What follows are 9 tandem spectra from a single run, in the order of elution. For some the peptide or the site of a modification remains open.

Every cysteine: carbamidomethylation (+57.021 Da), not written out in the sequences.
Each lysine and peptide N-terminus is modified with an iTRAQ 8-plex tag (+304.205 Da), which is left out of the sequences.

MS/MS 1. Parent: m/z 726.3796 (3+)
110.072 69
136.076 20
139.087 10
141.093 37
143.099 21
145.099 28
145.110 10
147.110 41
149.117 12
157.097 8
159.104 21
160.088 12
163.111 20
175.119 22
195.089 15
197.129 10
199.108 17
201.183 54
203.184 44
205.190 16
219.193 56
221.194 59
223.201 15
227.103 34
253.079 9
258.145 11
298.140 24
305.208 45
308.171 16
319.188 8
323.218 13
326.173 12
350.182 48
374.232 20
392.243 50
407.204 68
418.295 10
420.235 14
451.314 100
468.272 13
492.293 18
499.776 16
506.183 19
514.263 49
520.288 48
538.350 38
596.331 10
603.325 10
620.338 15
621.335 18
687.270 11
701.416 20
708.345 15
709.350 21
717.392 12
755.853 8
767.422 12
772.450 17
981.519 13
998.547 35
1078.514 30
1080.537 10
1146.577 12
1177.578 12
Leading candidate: SPMNQTDVPEAYSK as its M+2 isotope (confidence 99%)
Peaks accounted for: 451.314 y1, 392.243 b1, 538.350 y2, 998.547 y6, 1078.514 b7, 298.140 internal-PEA, 701.416 y3, 136.076 Y immonium, 621.335 b3 iso1, 772.450 y4, 499.776 y6^2, 620.338 b3, 981.519 y6-NH3, 326.173 internal-VPE, 1177.578 b8

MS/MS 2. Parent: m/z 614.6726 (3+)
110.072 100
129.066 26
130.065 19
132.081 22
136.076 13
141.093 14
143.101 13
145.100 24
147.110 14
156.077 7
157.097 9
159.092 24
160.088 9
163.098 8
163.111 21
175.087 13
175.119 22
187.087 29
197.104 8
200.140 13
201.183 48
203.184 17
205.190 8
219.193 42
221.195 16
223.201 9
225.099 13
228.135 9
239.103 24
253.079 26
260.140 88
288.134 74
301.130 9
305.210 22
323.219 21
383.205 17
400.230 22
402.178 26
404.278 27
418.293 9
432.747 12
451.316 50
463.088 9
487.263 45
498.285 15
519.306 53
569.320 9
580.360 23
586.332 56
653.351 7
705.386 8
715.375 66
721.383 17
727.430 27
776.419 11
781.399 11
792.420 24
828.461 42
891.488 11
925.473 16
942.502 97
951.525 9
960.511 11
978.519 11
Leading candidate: VDW[+15.9949]AVSHFEK (confidence 75%)
Peaks accounted for: 110.072 H immonium, 519.306 b2, 451.316 y1, 727.430 y3, 404.278 b1, 792.420 b4, 159.092 W immonium, 580.360 y2, 721.383 b3, 432.747 y4^2, 978.519 b6, 891.488 b5, 960.511 b6-H2O, 951.525 y5, 653.351 y8-H2O^2

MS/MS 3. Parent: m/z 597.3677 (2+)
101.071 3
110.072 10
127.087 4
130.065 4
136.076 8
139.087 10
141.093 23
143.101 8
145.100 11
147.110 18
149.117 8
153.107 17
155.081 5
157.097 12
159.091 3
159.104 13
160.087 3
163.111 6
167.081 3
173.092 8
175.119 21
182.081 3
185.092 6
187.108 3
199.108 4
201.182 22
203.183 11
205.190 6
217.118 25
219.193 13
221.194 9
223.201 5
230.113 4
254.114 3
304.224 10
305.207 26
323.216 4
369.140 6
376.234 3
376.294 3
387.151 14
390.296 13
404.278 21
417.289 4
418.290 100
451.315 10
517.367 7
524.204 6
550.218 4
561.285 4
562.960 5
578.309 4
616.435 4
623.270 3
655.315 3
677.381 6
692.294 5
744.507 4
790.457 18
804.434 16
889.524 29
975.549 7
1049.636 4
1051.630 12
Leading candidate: VLVQFQR (confidence 55%)
Peaks accounted for: 404.278 b1, 175.119 y1, 790.457 y6, 517.367 b2, 677.381 y5, 578.309 y4, 616.435 b3, 561.285 y4-NH3, 744.507 b4, 376.294 a1, 101.071 Q immonium

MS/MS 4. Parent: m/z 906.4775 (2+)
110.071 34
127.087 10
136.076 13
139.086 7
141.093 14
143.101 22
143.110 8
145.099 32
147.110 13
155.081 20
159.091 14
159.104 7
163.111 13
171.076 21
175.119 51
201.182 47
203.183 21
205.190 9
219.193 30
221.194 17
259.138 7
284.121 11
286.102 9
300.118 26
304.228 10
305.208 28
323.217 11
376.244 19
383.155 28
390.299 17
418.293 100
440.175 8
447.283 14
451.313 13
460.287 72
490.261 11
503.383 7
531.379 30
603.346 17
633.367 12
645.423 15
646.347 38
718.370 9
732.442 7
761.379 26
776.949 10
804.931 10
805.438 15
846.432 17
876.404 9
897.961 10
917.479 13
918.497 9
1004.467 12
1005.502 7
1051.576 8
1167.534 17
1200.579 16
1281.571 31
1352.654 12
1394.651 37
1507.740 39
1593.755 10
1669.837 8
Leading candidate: LINYQDDADLATR (confidence 99%)
Peaks accounted for: 418.293 b1, 460.287 y4, 175.119 y1, 646.347 y6, 1394.651 y12, 1281.571 y11, 531.379 b2, 761.379 y7, 390.299 a1, 1167.534 y10, 645.423 b3, 136.076 Y immonium, 1004.467 y9, 1352.654 b9, 897.961 p-NH3^2, 876.404 y8, 1051.576 b6, 259.138 y2-NH3, 503.383 a2

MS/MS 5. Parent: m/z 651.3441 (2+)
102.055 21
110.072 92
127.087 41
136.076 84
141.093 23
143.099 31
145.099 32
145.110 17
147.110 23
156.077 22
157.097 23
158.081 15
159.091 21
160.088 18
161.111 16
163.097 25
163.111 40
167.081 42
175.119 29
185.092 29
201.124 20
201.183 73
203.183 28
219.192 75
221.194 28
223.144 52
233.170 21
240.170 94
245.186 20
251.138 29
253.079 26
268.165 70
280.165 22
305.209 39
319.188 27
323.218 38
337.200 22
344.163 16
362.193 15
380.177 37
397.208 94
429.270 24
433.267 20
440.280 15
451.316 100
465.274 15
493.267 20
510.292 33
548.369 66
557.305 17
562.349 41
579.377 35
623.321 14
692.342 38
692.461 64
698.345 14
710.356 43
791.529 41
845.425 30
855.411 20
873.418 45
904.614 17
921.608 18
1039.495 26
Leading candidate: SSGSSYPSLL (confidence 70%)
Peaks accounted for: 136.076 Y immonium, 873.418 b6, 710.356 b5, 305.209 cleaved tag, 692.342 b5-H2O, 845.425 a6, 1039.495 b8-H2O, 429.270 y4, 855.411 b6-H2O, 245.186 y2, 623.321 b4

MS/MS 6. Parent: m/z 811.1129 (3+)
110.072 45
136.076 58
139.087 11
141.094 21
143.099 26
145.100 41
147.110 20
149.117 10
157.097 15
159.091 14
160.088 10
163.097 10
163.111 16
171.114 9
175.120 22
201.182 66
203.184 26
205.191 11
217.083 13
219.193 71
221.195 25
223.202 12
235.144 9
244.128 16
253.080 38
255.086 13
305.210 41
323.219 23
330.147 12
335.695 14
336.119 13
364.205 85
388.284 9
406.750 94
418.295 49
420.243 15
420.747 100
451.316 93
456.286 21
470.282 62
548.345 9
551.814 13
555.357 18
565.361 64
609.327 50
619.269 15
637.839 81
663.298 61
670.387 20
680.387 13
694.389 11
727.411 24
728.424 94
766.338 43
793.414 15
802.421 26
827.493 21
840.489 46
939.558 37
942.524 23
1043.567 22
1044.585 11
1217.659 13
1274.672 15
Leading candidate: LHDGIVYDGLTDVYNK as its M+1 isotope (confidence 99%)
Peaks accounted for: 420.747 b5^2, 728.424 y3, 451.316 y1, 364.205 b4^2, 637.839 b9^2, 565.361 y2, 470.282 b6^2, 136.076 Y immonium, 609.327 b8^2, 418.295 b1, 840.489 b5, 110.072 H immonium, 305.210 cleaved tag, 939.558 b6, 802.421 b12^2, 727.411 b4, 942.524 y5, 1043.567 y6, 827.493 y4, 670.387 b3, 555.357 b2, 1274.672 b9, 793.414 b12-H2O^2, 335.695 b3^2, 551.814 b7^2, 1217.659 b8, 336.119 internal-YDG, 217.083 internal-TD, 171.114 internal-GI

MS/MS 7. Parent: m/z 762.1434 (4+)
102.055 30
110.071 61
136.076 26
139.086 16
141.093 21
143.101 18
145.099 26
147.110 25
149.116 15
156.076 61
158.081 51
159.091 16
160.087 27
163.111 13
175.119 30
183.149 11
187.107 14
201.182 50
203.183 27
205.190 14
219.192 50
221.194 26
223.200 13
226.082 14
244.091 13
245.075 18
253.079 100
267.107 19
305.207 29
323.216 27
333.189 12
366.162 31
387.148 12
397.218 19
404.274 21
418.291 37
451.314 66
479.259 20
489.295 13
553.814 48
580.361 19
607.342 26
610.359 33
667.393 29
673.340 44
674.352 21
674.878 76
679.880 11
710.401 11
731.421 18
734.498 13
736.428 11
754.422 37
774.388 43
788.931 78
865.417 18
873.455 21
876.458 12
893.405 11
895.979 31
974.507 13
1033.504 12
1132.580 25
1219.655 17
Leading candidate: RFQIQEIEIDVDEENESSEK (confidence 99%)
Peaks accounted for: 788.931 b10^2, 674.878 b8^2, 451.314 y1, 553.814 b6^2, 754.422 y4, 610.359 b7^2, 895.979 b12^2, 102.055 E immonium, 667.393 y3, 580.361 y2, 731.421 b9^2, 489.295 b5^2, 736.428 b3

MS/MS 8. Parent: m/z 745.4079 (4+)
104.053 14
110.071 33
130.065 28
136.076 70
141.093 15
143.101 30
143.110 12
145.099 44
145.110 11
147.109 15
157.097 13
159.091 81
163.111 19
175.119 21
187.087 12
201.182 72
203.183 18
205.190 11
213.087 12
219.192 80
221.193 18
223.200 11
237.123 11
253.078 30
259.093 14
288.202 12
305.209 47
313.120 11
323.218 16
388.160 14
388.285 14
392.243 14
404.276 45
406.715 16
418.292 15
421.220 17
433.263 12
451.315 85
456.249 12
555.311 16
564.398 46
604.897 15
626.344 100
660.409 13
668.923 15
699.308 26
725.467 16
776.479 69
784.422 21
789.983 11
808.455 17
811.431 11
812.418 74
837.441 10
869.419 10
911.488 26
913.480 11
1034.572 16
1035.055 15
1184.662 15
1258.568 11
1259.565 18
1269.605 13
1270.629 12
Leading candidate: SYAWVGDDAMEIQKPDIK (confidence 99%)
Peaks accounted for: 626.344 b3, 451.315 y1, 159.091 W immonium, 812.418 b4, 136.076 Y immonium, 776.479 y4, 305.209 cleaved tag, 564.398 y2, 911.488 b5, 784.422 a4, 555.311 b2, 725.467 y7^2, 1034.572 y13^2, 668.923 y6^2, 604.897 y5^2, 392.243 b1, 104.053 M immonium, 660.409 y6-NH3^2, 1269.605 b9, 157.097 internal-VG, 213.087 internal-PD, 789.983 y8^2

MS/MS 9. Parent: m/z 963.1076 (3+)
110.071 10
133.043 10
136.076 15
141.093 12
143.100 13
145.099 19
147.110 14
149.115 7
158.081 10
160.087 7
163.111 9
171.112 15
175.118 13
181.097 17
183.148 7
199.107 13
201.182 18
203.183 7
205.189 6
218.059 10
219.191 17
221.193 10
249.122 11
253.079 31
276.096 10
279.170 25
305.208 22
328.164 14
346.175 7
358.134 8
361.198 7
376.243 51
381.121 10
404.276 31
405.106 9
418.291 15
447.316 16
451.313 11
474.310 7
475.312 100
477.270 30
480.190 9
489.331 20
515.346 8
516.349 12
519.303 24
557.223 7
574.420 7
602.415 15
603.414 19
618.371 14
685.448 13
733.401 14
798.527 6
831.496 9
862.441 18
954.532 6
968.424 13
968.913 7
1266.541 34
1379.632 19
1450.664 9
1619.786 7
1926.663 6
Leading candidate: VDVDECEDIAQDNQIACMPTFL (confidence 90%)
Peaks accounted for: 1266.541 b8, 404.276 b1, 477.270 y4, 279.170 y2, 519.303 b2, 1379.632 b9, 862.441 b5, 733.401 b4, 618.371 b3, 328.164 internal-PTF-H2O, 133.043 C(cam) immonium, 1450.664 b10, 405.106 internal-DEC, 358.134 internal-QDN, 346.175 internal-PTF

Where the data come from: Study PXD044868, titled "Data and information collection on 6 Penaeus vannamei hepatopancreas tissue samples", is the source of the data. Species sampled: Penaeus vannamei. Sample conditions: material: hepatopancreas; treatment: white spot syndrome virus infection; time: 12 h post infection. The enzyme used for digestion was trypsin. Instrument used: Q Exactive HF.